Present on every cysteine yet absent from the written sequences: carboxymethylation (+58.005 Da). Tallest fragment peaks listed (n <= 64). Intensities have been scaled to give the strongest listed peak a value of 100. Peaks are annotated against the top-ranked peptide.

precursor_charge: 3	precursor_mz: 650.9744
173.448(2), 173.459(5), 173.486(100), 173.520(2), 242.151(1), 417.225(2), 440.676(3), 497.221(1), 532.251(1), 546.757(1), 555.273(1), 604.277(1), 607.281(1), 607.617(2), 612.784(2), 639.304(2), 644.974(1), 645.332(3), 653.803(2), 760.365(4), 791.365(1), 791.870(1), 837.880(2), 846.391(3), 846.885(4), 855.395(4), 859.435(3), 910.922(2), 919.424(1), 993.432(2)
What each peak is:
417.225,y3
532.251,y4
645.332,y5
760.365,y6
859.435,y7
612.784,y10(2+)
791.365,y13(2+)
855.395,y14(2+)
919.424,y15(2+)
242.151,b2
993.432,b8
604.277,y10-NH3(2+)
846.391,y14-H2O(2+)
846.885,y14-NH3(2+)
644.974,parent-H2O(3+)
791.870,y13(2+) isotope
Peptide: LQQELDDLVVDLDNQR with a calcium ion in place of two protons (+37.947 Da) (unlocalised)
Estimated confidence: 90%

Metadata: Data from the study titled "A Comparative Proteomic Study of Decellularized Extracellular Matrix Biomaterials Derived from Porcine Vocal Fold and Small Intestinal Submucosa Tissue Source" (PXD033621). Species: Sus scrofa. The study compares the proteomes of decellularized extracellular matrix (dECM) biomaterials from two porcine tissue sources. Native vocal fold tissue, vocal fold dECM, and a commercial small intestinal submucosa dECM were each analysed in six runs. Recorded for this sample: material: vocal fold; treatment: decellularized. enzyme=trypsin. MS/MS acquired on Orbitrap Fusion.